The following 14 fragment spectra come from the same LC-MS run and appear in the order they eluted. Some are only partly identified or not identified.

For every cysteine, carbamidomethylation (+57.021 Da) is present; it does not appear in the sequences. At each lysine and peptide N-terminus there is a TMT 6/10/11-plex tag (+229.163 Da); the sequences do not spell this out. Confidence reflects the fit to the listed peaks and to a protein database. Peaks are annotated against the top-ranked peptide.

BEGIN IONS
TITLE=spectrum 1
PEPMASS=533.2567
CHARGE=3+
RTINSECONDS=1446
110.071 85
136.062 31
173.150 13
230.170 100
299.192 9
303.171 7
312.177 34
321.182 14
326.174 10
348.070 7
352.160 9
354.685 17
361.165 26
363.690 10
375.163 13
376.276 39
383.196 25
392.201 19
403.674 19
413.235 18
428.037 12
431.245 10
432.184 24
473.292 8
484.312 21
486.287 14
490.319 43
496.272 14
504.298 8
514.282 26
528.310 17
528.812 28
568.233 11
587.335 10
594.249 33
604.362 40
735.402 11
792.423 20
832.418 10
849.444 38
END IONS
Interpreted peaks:
y1 +K: 376.28
y2 +N: 490.32
y3 +N: 604.36
y4 +M: 735.40
y5 +G: 792.42
y6 +G: 849.44
b4++: 375.16
b5++ +G: 403.67
b6++ +G: 432.18
y2-NH3: 473.29
y3-NH3: 587.34
y6-NH3: 832.42
b2-H3PO4: 413.24
b3-H3PO4: 514.28
b3-H2O: 594.25
b4-H3PO4++: 326.17
b5-H3PO4++: 354.69
b6-H3PO4++: 383.20
imm(H): 110.07
whole tag: 230.17
Match: S(ph)NTHGGMNNK
ID confidence: fairly high, 95%
Modifications: phosphorylation on S1; Explained intensity: 65%; Order not shown by the fragments: S1-H4

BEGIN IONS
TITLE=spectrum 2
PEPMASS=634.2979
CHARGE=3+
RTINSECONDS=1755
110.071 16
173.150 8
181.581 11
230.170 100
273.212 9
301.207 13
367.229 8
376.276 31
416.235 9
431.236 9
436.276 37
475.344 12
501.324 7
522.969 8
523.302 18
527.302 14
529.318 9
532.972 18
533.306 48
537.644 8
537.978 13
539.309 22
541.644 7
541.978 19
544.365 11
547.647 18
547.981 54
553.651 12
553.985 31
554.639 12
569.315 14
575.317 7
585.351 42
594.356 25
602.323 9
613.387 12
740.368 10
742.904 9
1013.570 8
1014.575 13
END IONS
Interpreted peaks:
y1 +K: 376.28
y2 +V: 475.34
b1 +A: 301.21
y3-H3PO4: 544.37
a1: 273.21
imm(H): 110.07
whole tag: 230.17
Match: AY(ph)M(ox)TSRHSS(ph)VK
ID confidence: very low, 35%
Runners-up: AYM(ox)TSRHS(ph)S(ph)VK - very low, 20%; AYM(ox)TS(ph)RHSS(ph)VK - very low, 10%; AYM(ox)T(ph)SRHSS(ph)VK - very low, 10%

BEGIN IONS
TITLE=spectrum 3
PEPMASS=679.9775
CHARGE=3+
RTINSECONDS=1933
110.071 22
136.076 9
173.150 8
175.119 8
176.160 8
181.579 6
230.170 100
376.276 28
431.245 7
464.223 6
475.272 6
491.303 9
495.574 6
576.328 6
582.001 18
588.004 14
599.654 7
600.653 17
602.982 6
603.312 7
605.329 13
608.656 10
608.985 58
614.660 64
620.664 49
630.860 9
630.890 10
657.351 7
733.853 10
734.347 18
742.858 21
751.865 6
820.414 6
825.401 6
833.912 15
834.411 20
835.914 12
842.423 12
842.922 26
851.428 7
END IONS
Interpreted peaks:
y1 +K: 376.28
y2 +D: 491.30
b2 +SN: 431.25
b4-NH3: 657.35
b5-NH3: 820.41
imm(Y): 136.08
whole tag: 230.17
Match: SNSRYGSY(ph)S(ph)RDK
ID confidence: very low, 30%
Runners-up: SNSRYGS(ph)Y(ph)SRDK - very low, 25%; SNSRYGS(ph)YS(ph)RDK - very low, 20%; SNSRY(ph)GSY(ph)SRDK - very low, 5%

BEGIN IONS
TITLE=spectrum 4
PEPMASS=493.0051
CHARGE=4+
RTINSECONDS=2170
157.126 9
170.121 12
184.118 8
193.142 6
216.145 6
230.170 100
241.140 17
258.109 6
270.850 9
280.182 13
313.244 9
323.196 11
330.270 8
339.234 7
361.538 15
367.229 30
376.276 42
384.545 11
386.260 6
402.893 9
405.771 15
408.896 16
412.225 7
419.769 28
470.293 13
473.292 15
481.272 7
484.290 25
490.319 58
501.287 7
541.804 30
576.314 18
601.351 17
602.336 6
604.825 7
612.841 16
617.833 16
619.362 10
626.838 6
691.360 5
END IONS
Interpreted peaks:
y1 +K: 376.28
y2 +N: 490.32
y3 +E: 619.36
b1 +H: 367.23
b1++: 184.12
b2 +N: 481.27
b2++: 241.14
b3++ +K: 419.77
b3+++: 280.18
b4++ +E: 484.29
b4+++: 323.20
b5++ +D: 541.80
b5+++: 361.54
y2-NH3: 473.29
y3-H2O: 601.35
y3-NH3: 602.34
b6-H3PO4++: 576.31
b7-H3PO4++: 626.84
b8-H3PO4++: 691.36
a1: 339.23
whole tag: 230.17
Match: HNKEDS(ph)TENK
ID confidence: fairly high, 95%
Modifications: phosphorylation on S6; Explained intensity: 71%; Order not shown by the fragments: S6-T7

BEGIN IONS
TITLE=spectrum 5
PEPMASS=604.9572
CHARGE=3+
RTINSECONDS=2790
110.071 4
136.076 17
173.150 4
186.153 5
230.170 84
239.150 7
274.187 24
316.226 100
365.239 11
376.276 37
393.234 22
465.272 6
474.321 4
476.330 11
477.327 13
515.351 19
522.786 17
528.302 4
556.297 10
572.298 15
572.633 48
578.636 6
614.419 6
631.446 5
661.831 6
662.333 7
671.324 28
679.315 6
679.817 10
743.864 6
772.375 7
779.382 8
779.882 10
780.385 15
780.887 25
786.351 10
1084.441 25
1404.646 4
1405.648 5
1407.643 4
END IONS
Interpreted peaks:
y1 +K: 376.28
y3 +VR: 631.45
y3++: 316.23
b1 +Y: 393.23
b2 +Y: 556.30
b3 +D: 671.32
b4 +D: 786.35
y2-NH3: 515.35
y3-NH3: 614.42
y6-H3PO4++: 465.27
y7-H3PO4++: 522.79
y9-H3PO4++: 661.83
b7-H3PO4: 1084.44
a1: 365.24
a2: 528.30
parent-H3PO4+++: 572.30
imm(Y): 136.08
whole tag: 230.17
y9-H3PO4++ M+1: 662.33
Match: YYDDS(ph)NDVRK
ID confidence: high, 99%
Modifications: phosphorylation on S5; Explained intensity: 65%; Order not shown by the fragments: S5-D7, V8-R9

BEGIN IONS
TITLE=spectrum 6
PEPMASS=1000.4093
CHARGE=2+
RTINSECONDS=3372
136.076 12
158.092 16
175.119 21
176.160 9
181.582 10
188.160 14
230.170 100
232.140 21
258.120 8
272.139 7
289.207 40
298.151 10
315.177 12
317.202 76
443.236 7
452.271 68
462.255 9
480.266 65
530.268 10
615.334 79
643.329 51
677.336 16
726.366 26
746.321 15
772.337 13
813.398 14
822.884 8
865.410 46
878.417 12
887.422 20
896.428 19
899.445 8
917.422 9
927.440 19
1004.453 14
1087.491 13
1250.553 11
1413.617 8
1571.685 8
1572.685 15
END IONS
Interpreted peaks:
y1 +R: 175.12
y2 +G: 232.14
b1 +S: 317.20
b2 +Y: 480.27
b3 +Y: 643.33
y1-NH3: 158.09
y3-CH4SO: 315.18
y4-CH4SO: 443.24
y5-CH4SO: 530.27
y6-CH4SO: 677.34
y8-CH4SO: 865.41
b2-H2O: 462.26
b4-CH4SO: 726.37
a1: 289.21
a2: 452.27
a3: 615.33
imm(Y): 136.08
whole tag: 230.17
Match: SYYM(ox)S(ph)NTSFSQM(ox)GR
ID confidence: low, 40%
Runners-up: SYYM(ox)SNTSFS(ph)QM(ox)GR - very low, 15%; SYYM(ox)SNTS(ph)FSQM(ox)GR - very low, 15%; SYYM(ox)SNT(ph)SFSQM(ox)GR - very low, 15%

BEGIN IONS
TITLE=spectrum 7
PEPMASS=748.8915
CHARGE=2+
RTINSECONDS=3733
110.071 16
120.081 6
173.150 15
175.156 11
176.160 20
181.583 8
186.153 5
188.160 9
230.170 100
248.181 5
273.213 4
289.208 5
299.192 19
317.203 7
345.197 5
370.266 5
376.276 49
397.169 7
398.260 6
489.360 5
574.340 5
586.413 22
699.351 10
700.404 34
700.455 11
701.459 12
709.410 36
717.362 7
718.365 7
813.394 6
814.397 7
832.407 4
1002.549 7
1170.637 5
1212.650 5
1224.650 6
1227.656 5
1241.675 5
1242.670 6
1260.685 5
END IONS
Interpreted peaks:
y1 +K: 376.28
y2 +I: 489.36
y3 +P: 586.41
y4 +N: 700.46
b1 +S(ph): 397.17
b2-H3PO4: 398.26
b5-H3PO4: 699.35
b6-H3PO4: 813.39
whole tag: 230.17
Match: S(ph)VGEDNPIK
ID confidence: high, 99%
Modifications: phosphorylation on S1; Explained intensity: 42%; Order not shown by the fragments: V2-D5

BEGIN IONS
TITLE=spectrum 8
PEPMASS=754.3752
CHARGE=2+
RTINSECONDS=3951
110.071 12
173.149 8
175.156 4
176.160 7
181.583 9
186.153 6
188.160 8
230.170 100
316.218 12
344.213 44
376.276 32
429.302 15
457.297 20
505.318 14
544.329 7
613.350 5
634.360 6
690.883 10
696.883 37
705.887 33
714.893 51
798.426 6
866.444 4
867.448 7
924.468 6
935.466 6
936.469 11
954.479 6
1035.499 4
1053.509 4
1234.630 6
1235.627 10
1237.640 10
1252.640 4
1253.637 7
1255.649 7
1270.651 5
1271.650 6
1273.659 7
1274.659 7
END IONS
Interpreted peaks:
y1 +K: 376.28
y2 +E: 505.32
y3 +E: 634.36
b1 +N: 344.21
b2 +L: 457.30
b3 +S: 544.33
y5-H3PO4: 866.44
b4-H3PO4: 613.35
a1: 316.22
a2: 429.30
whole tag: 230.17
Match: NLSS(ph)YEEK
ID confidence: fairly high, 95%
Modifications: phosphorylation on S4; Explained intensity: 46%; Order not shown by the fragments: S4-Y5

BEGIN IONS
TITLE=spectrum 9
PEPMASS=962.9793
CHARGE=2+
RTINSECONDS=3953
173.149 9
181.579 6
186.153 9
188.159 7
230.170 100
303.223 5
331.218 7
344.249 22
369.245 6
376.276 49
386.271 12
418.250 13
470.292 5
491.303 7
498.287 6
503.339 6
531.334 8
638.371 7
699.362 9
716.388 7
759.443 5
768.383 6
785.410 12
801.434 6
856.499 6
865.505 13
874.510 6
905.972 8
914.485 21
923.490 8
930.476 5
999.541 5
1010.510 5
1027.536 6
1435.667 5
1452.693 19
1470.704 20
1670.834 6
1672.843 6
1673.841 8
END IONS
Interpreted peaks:
y1 +K: 376.28
b1 +T: 331.22
b2 +S: 418.25
b3 +I: 531.33
b5 +ID: 759.44
a1: 303.22
a3: 503.34
whole tag: 230.17
Match: TSIIDS(ph)NSS(ph)VRK
ID confidence: low, 40%
Runners-up: TSIIDS(ph)NS(ph)SVRK - very low, 30%; TSIIDSNS(ph)S(ph)VRK - very low, 20%

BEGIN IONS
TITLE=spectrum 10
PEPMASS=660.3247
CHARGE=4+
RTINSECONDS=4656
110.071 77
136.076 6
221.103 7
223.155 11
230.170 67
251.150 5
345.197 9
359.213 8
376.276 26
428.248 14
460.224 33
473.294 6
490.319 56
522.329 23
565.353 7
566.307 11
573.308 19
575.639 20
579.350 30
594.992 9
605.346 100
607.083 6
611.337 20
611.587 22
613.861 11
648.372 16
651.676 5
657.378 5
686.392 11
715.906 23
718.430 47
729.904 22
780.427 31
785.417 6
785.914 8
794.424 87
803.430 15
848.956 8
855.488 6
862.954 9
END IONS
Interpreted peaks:
y1 +K: 376.28
y2 +N: 490.32
y3 +D: 605.35
y4 +I: 718.43
y5 +H: 855.49
y5++: 428.25
b1 +D: 345.20
b2 +D: 460.22
b3 +I: 573.31
b4 +I: 686.39
b5++ +K: 522.33
b6++ +N: 579.35
y2-NH3: 473.29
b7-H3PO4++: 613.86
b8-H3PO4++: 657.38
int. HI-CO: 223.16
int. HI: 251.15
imm(H): 110.07
imm(Y): 136.08
whole tag: 230.17
Match: DDIIKNS(ph)SY(ph)EHIDNK
ID confidence: low, 50%
Runners-up: DDIIKNS(ph)S(ph)YEHIDNK - very low, 35%; DDIIKNSS(ph)Y(ph)EHIDNK - very low, 15%

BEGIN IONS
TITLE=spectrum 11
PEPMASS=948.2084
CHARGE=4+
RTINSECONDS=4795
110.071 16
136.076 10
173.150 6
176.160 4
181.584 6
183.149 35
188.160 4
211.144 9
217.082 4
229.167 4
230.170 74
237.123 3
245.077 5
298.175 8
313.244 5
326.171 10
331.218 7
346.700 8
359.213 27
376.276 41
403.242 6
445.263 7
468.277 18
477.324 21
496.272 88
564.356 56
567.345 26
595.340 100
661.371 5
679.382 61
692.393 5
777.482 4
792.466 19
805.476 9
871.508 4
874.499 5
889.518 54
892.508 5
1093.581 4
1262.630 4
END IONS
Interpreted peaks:
y1 +K: 376.28
y2 +T: 477.32
y3 +S: 564.36
y4 +D: 679.38
y5 +I: 792.47
y6 +P: 889.52
y6++: 445.26
y9 +DEE: 1262.63
b1 +E: 359.21
b2 +H: 496.27
b3 +V: 595.34
b3++: 298.18
b4 +P: 692.39
b4++: 346.70
b5 +L: 805.48
b5++: 403.24
b6 +S: 892.51
b8 +SN: 1093.58
y4-H2O: 661.37
y6-H2O: 871.51
b6-H2O: 874.50
a1: 331.22
a2: 468.28
a3: 567.35
a5: 777.48
int. PL-CO: 183.15
int. PL: 211.14
int. DE-CO: 217.08
int. DE: 245.08
int. PID: 326.17
imm(H): 110.07
imm(Y): 136.08
whole tag: 230.17
Match: EHVPLSSNM(ox)DS(ph)NKGNTYVDEEPIDSTK
ID confidence: low, 50%
Runners-up: EHVPLSSNM(ox)DSNKGNT(ph)YVDEEPIDSTK - very low, 30%; EHVPLSS(ph)NM(ox)DSNKGNTYVDEEPIDSTK - very low, 15%

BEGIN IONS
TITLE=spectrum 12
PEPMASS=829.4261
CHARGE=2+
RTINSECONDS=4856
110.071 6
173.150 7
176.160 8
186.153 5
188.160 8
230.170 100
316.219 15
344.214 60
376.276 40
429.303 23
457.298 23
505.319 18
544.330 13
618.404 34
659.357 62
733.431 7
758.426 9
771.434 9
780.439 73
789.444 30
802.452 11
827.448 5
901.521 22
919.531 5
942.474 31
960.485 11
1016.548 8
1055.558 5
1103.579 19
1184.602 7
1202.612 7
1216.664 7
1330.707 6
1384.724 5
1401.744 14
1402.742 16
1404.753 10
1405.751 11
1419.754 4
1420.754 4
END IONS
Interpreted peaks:
y1 +K: 376.28
y2 +E: 505.32
y3 +I: 618.40
y4 +D: 733.43
b1 +N: 344.21
b2 +I: 457.30
b3 +S: 544.33
b4 +D: 659.36
b5 +V: 758.43
y5-H3PO4: 802.45
y6-H3PO4: 901.52
y7-H3PO4: 1016.55
y8-H3PO4: 1103.58
y9-H3PO4: 1216.66
b6-H3PO4: 827.45
b7-H3PO4: 942.47
b8-H3PO4: 1055.56
b9-H3PO4: 1184.60
a1: 316.22
a2: 429.30
parent-H3PO4++: 780.44
whole tag: 230.17
Match: NISDVS(ph)DIEK
ID confidence: high, 99%
Modifications: phosphorylation on S6; Explained intensity: 78%; Order not shown by the fragments: none

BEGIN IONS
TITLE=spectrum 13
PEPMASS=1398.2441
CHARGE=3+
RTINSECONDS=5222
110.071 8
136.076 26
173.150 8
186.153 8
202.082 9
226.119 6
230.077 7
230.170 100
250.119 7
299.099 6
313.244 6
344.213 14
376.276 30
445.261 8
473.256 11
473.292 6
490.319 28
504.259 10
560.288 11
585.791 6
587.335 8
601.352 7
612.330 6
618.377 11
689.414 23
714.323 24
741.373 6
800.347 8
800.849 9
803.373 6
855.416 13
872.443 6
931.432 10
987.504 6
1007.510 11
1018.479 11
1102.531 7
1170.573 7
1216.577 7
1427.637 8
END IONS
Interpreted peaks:
y1 +K: 376.28
y2 +N: 490.32
y3 +Q: 618.38
y4 +A: 689.41
b1 +N: 344.21
b2 +E: 473.26
b5 +REN: 872.44
b9: 1427.64
b9++: 714.32
b11++ +GD: 800.35
y2-NH3: 473.29
y7-H3PO4: 987.50
y8-H3PO4: 1102.53
y9-H3PO4: 1216.58
b3-NH3: 612.33
b4-NH3: 741.37
b5-NH3: 855.42
b6-NH3: 1018.48
a2: 445.26
int. SN: 202.08
int. ND: 230.08
imm(Y): 136.08
whole tag: 230.17
b11++ M+1: 800.85
Match: NERENYYNDGDNDDDDDISNYLNDS(ph)NDAQNK
ID confidence: medium, 70%
Runners-up: NERENYYNDGDNDDDDDIS(ph)NYLNDSNDAQNK - very low, 10%; NERENYYNDGDNDDDDDISNY(ph)LNDSNDAQNK - very low, 10%

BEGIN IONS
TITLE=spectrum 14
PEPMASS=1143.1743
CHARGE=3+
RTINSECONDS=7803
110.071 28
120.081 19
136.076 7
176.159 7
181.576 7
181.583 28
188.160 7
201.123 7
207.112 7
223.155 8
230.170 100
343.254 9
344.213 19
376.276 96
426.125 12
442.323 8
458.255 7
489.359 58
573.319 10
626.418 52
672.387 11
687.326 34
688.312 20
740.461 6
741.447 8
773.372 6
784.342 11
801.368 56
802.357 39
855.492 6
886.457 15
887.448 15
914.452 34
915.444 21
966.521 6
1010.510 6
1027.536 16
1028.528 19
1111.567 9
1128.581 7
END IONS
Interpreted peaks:
y1 +K: 376.28
y2 +I: 489.36
y3 +H: 626.42
y4 +N: 740.46
b1 +N: 344.21
b2 +N: 458.26
b4 +ND: 687.33
b5 +N: 801.37
b6 +I: 914.45
b7 +L: 1027.54
b8 +T: 1128.58
y6-NH3: 966.52
b5-NH3: 784.34
b7-NH3: 1010.51
b8-NH3: 1111.57
a5: 773.37
a6: 886.46
int. IS: 201.12
imm(H): 110.07
imm(F): 120.08
whole tag: 230.17
Match: NNNDNILTS(ph)NS(ph)GSDDISFFENNHIK
ID confidence: very low, 15%
Runners-up: NNNDNILTS(ph)NSGS(ph)DDISFFENNHIK - very low, 15%; NNNDNILTS(ph)NSGSDDIS(ph)FFENNHIK - very low, 15%; NNNDNILTSNS(ph)GSDDIS(ph)FFENNHIK - very low, 10%

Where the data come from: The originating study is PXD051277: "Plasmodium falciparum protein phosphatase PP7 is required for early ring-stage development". Source species: Plasmodium falciparum 3D7. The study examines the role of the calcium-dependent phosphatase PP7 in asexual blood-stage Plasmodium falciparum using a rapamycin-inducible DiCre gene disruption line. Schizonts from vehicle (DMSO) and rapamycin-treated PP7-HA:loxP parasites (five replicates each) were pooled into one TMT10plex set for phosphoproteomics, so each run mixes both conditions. Experimental condition: strain: 3D7 DiCre PP7-HA:loxP; material: schizonts (saponin-lysed parasite pellet); medium: RPMI 1640 with Albumax II in human erythrocytes; extract: SMOAC phosphopeptide enrichment, basic reversed-phase fractionation; tmt channels: vehicle (DMSO) vs rapamycin-induced PP7 disruption, 5 each; fraction: fraction 4. Proteolysis: trypsin. The mass spectrometer used was Orbitrap Eclipse, with HCD as the fragmentation method.